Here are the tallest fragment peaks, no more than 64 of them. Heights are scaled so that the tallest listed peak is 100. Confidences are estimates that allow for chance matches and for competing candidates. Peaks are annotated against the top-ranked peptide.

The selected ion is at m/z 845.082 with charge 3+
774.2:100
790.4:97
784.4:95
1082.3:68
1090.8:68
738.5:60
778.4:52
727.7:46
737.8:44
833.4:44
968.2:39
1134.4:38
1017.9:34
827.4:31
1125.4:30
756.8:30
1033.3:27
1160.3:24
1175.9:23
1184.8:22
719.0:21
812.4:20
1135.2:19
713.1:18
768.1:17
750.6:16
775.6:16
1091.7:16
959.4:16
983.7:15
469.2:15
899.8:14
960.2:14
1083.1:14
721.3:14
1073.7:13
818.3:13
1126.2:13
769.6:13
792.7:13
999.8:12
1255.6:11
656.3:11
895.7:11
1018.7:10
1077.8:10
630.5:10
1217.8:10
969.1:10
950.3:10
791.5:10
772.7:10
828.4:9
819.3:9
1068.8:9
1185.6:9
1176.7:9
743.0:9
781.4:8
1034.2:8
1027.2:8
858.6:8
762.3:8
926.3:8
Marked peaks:
ion	m/z
y4	469.2
y10	1255.6
y12²⁺ +TK	743.0
y15²⁺ +NAK	899.8
y16²⁺ +H	968.2
y17²⁺ +V	1017.9
y18²⁺ +E	1082.3
y20²⁺ +GV	1160.3
y21²⁺ +D	1217.8
b16²⁺	895.7
b18²⁺ +QF	1033.3
b19²⁺ +N(deam)	1090.8
b19³⁺	727.7
b20²⁺ +S	1134.4
b21²⁺ +T	1184.8
b21³⁺	790.4
b8-NH3 or y14-H2O²⁺	833.4
Best match: VDGVEVHNAKTKPREEQFN(deam)STF
Est. probability: 85%
Runners-up: VDGVEVHNAKTKPREEQ(deam)FNSTF (prob. 5%)
The fragments leave the site open.
Modifications: deamidation on N19 | Formula: C110H169N31O38 | Calculated monoisotopic mass: 2532.2245 Da | Backbone bonds with an ion: 13 of 21 | Source protein: Immunoglobulin heavy constant gamma 2 (IGHG2, P01859) | Protein positions: 158-179 | Measured neutral mass: 2532.224 Da | Order taken from the database: G3-V4, N8-K10, T11-K12, P13-E16, Q17-F18

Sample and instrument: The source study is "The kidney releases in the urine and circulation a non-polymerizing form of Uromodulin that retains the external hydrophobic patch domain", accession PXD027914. Taxon: Homo sapiens. The protease used was chymotrypsin. Tandem mass spectra were obtained by CID. The fragment scans are low resolution (about ±0.5 m/z).